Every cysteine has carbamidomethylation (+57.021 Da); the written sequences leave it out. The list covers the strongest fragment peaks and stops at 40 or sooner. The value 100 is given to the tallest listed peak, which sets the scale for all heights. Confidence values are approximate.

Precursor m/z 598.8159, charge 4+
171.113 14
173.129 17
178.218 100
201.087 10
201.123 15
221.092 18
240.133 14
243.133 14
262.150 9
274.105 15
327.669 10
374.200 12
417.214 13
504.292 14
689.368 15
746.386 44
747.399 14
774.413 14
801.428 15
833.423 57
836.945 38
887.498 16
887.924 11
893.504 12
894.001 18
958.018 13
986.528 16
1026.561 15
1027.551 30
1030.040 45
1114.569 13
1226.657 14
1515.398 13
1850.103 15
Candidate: YGISGELAMRPLASLSGGQK[+114.0429]SR
Assignment confidence: 0.99
Elemental formula: C101H170N32O33S; Mass error: +0.7 ppm; Taxon: Homo sapiens; Residues whose order the peaks leave open: Y1-G2, M9-L15, G18-Q19, S21-R22
Ions assigned:
m/z 262.150: y2
m/z 504.292: y3
m/z 689.368: y5
m/z 746.386: y6
m/z 833.423: y7
m/z 417.214: y7²⁺
m/z 801.428: y14²⁺
m/z 836.945: y15²⁺
m/z 893.504: y16²⁺
m/z 958.018: y17²⁺
m/z 986.528: y18²⁺
m/z 1030.040: y19²⁺
m/z 221.092: b2
m/z 171.113: int(GI)
m/z 173.129: int(IS-CO)
m/z 201.123: int(IS)
m/z 243.133: int(EL)
m/z 274.105: int(SGE)
m/z 894.001: y16²⁺ isotope

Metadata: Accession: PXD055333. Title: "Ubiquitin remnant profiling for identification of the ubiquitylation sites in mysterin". Species: Homo sapiens. Sample conditions: strain: HEK293T; material: cells; genotype: mysterin ATPase mutant (K2426A/K2775A) overexpression; extract: K-ε-GG ubiquitin remnant peptide enrichment. Protease: trypsin. Peptides were fragmented with HCD and the spectra were recorded on Orbitrap Fusion Lumos.